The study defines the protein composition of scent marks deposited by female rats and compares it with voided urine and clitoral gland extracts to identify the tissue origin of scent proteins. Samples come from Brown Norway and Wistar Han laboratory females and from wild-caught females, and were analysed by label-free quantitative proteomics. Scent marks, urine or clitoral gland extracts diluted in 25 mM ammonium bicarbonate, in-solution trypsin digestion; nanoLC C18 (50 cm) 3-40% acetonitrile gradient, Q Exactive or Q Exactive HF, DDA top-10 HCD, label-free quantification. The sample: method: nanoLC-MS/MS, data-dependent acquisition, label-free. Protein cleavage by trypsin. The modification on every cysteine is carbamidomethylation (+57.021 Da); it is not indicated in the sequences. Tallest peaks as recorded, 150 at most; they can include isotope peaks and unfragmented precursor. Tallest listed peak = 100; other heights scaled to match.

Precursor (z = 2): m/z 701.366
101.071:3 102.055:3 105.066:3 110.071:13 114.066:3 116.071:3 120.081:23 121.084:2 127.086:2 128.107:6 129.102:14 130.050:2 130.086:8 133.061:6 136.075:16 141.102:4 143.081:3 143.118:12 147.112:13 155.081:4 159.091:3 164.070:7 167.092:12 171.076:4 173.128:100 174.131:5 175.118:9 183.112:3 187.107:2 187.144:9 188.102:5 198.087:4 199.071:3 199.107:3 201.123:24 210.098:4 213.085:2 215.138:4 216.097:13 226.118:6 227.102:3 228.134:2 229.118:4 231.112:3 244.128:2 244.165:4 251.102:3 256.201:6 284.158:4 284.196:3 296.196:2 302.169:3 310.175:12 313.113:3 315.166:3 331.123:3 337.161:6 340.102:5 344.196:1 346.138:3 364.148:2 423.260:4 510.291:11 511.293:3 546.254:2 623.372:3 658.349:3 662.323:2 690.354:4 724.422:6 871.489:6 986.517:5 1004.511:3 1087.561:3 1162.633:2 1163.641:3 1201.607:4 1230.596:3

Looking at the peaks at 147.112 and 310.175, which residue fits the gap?
The interval measures 163.063 and matches tyrosine (Y), residue mass 163.063.

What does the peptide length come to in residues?
12 amino acid residues.

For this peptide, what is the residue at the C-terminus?
Lysine, i.e. K.

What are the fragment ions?
147.112 -> y1, 310.175 -> y2, 423.260 -> y3, 510.291 -> y4, 623.372 -> y5, 724.422 -> y6, 871.489 -> y7, 986.517 -> y8, 1087.561 -> y9, 1201.607 -> y10, 201.123 -> b2, 315.166 -> b3, 129.102 -> y1-H2O, 130.086 -> y1-NH3, 183.112 -> b2-H2O, 173.128 -> a2, 187.144 -> int TL-CO, 188.102 -> int NT-CO, 198.087 -> int NT-H2O, 215.138 -> int TL, 216.097 -> int NT, 228.134 -> int IN, 284.158 -> int TLS-H2O, 302.169 -> int TLS, 313.113 -> int NTD-H2O, 331.123 -> int NTD, 346.138 -> int TDF-H2O, 364.148 -> int TDF, 120.081 -> imm F, 136.075 -> imm Y, 121.084 -> imm F isotope, 174.131 -> a2 isotope, 511.293 -> y4 isotope

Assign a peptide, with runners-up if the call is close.
SINTDFTLSLYK (confidence 0.99)

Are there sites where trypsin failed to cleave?
The peptide contains none.

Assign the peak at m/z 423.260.
m/z 423.260 is labelled y3, which refers to the last 3 residues (LYK), charge 1+.

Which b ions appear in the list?
b2 and b3.